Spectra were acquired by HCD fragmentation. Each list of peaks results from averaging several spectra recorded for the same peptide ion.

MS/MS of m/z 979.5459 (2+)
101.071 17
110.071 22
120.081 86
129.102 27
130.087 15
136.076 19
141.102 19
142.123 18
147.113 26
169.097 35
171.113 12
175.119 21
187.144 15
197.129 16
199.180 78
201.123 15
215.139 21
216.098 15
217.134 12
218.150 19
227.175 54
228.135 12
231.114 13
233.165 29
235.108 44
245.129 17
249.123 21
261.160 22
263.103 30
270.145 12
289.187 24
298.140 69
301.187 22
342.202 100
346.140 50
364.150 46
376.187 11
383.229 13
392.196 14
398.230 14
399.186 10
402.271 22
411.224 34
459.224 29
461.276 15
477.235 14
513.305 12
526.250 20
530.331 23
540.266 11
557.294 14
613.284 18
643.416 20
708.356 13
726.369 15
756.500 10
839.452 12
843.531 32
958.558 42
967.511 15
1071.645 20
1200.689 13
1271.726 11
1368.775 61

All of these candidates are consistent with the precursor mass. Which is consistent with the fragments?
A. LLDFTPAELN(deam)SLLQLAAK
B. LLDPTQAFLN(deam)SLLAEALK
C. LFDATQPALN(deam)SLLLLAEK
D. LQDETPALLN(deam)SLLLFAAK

Option A.

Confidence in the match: almost certain, 99%
Fragment annotation: 342.202 -> b3 | 120.081 -> imm(F) | 199.180 -> a2 | 298.140 -> int PAE | 1368.775 -> y13 | 227.175 -> b2 | 346.140 -> int DFT-H2O | 364.150 -> int DFT | 235.108 -> int DF-CO | 958.558 -> y9 | 169.097 -> int PA | 411.224 -> int PAEL | 843.531 -> y8 | 263.103 -> int DF | 129.102 -> y1-H2O | 147.113 -> y1 | 289.187 -> y3 | 530.331 -> y5 | 402.271 -> y4 | 249.123 -> int FT | 1071.645 -> y10 | 526.250 -> int PAELN(deam) | 643.416 -> y6 | 218.150 -> y2 | 141.102 -> int PA-CO | 613.284 -> int PAELN(deam)S | 101.071 -> imm(Q) | 130.087 -> y1-NH3 | 201.123 -> y2-NH3 | 477.235 -> int LDFT | 1200.689 -> y11 | 231.114 -> int FT-H2O | 270.145 -> int TPA | 513.305 -> y5-NH3 | 376.187 -> int LDF | 1271.726 -> y12 | 399.186 -> int TPAE | 756.500 -> y7